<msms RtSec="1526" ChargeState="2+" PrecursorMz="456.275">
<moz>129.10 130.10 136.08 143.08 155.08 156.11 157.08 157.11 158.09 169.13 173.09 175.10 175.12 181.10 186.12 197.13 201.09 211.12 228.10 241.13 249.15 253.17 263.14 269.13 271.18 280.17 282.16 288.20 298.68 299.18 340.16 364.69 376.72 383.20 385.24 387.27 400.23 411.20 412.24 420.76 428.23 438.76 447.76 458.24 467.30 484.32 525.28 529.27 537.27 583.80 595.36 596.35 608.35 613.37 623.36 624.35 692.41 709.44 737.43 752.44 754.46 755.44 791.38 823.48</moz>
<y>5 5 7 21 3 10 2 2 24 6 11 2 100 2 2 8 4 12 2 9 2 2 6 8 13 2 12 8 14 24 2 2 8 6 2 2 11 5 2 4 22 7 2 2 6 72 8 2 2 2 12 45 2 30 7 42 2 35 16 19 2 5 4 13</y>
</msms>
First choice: AAREPVLR
Chance of being right: 0.99
Mods: none | Theoretical neutral mass: 910.5348 Da | Intensity explained: 80% | Bonds covered: 7 of 7 | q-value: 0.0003 | Organism: Treponema denticola | Neutral mass: 910.535 Da | Order taken from the database: none
Ions assigned: 143.08: b(2)+; 157.11: y(1)-H2O+; 158.09: y(1)-NH3+; 169.13: int PV-CO; 175.12: y(1)+; 197.13: int PV; 263.14: b(5)++; 271.18: y(2)-NH3+; 282.16: b(3)-NH3+; 288.20: y(2)+; 299.18: b(3)+; 376.72: y(6)-NH3++; 383.20: int REP; 385.24: y(6)++; 387.27: y(3)+; 400.23: a(4)+; 411.20: b(4)-NH3+; 412.24: y(7)-NH3++; 420.76: y(7)++; 428.23: b(4)+; 447.76: prec-NH3++; 467.30: y(4)-NH3+; 484.32: y(4)+; 525.28: b(5)+; 595.36: y(5)-H2O+; 596.35: a(6)+; 613.37: y(5)+; 624.35: b(6)+; 709.44: a(7)+; 737.43: b(7)+; 752.44: y(6)-NH3+; 823.48: y(7)-NH3+

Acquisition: The sample under study is from Treponema denticola ATCC 35405. Recorded for this sample: strain: ATCC 35405. Peptides were generated by digestion with trypsin. These are HCD spectra acquired on Q Exactive.